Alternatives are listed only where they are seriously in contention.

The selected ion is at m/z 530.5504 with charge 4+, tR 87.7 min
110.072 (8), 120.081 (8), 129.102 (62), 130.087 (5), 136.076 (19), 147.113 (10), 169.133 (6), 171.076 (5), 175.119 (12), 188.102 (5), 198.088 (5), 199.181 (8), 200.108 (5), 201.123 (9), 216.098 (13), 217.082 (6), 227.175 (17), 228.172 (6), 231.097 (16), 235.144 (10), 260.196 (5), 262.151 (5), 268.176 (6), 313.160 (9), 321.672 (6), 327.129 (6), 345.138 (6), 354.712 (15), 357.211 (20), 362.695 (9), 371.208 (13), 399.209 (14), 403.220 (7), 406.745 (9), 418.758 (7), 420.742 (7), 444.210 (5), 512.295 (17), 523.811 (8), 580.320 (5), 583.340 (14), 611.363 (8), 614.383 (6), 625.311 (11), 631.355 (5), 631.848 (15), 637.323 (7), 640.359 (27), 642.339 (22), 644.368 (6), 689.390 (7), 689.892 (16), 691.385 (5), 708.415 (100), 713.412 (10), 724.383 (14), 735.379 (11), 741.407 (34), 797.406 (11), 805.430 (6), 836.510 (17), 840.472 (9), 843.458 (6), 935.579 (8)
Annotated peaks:
| m/z | ion |
|---|---|
| 175.119 | y1 +R |
| 262.151 | y2 +S |
| 399.209 | y3 +H |
| 200.108 | y3 2+ |
| 512.295 | y4 +I |
| 611.363 | y5 +V |
| 708.415 | y6 +P |
| 354.712 | y6 2+ |
| 836.510 | y7 +K |
| 418.758 | y7 2+ |
| 935.579 | y8 +V |
| 583.340 | y10 2+ +TE |
| 640.359 | y11 2+ +N |
| 689.892 | y12 2+ +V |
| 642.339 | b5 |
| 321.672 | b5 2+ |
| 741.407 | b6 +V |
| 371.208 | b6 2+ |
| 840.472 | b7 +V |
| 420.742 | b7 2+ |
| 691.385 | y6-NH3 |
| 523.811 | y9-H2O 2+ |
| 631.355 | y11-H2O 2+ |
| 631.848 | y11-NH3 2+ |
| 268.176 | b2-NH3 |
| 625.311 | b5-NH3 |
| 313.160 | b5-NH3 2+ |
| 724.383 | b6-NH3 |
| 362.695 | b6-NH3 2+ |
| 713.412 | a6 |
| 188.102 | internal-NT-CO |
| 198.088 | internal-NT-H2O |
| 216.098 | internal-NT |
| 228.172 | internal-VK |
| 231.097 | internal-TE |
| 327.129 | internal-NTE-H2O |
| 345.138 | internal-NTE |
| 357.211 | internal-EVK |
| 444.210 | internal-VNTE |
| 110.072 | imm. H |
Peptide call: KRPMEVVNTEVKPVIHSR, 0.99
Mods: none
Mass error: -0.3 ppm
Matched intensity: 68%
Bonds covered: 12 of 17
Protein match: Doublecortin domain-containing protein 2 (DCDC2, Q9UHG0)
Residues: 107-124
Protein's organism: Homo sapiens
Precursor neutral mass: 2118.172 Da
Order taken from the database: K1-E5, T9-E10

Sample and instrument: organism=Homo sapiens. Cleaved with trypsin. Acquired with HCD fragmentation.